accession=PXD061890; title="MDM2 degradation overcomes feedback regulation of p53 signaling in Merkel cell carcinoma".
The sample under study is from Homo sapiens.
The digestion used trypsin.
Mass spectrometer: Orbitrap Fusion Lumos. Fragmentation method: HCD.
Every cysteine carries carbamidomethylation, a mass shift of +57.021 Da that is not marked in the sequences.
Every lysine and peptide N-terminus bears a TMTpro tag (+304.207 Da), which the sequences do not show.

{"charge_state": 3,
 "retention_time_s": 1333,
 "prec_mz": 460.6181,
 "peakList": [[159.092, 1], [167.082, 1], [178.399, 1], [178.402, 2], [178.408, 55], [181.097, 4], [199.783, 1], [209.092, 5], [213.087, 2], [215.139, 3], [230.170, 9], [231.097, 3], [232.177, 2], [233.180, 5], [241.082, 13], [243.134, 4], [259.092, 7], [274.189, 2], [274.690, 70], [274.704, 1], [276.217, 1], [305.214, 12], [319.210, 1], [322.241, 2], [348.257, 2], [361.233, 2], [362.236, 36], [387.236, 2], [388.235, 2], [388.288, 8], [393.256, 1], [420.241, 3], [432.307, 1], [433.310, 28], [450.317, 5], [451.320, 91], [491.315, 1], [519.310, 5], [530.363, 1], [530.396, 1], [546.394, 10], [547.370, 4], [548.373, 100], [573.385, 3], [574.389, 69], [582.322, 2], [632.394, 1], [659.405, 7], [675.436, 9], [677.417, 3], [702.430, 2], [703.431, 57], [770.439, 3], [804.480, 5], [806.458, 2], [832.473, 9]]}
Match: GVIEEPK - 90%
Calculated mass: 1378.8317 Da
Mass error: +0.5 ppm
Protein match: Glucose-induced degradation protein 8 homolog (GID8, Q9NWU2)
Protein positions: 222-228
Species: Homo sapiens
Peak annotations: 215.139 [internal IE-CO], 231.097 [internal EE-CO], 241.082 [internal EE-H2O], 243.134 [internal IE], 259.092 [internal EE], 274.690 [y2²⁺], 305.214 [tag ion], 362.236 [b1], 433.310 [a2], 451.320 [y1], 530.363 [y2-H2O], 546.394 [a3], 548.373 [y2], 574.389 [b3], 659.405 [y3-H2O], 675.436 [a4], 677.417 [y3], 703.431 [b4], 804.480 [a5], 806.458 [y4], 832.473 [b5]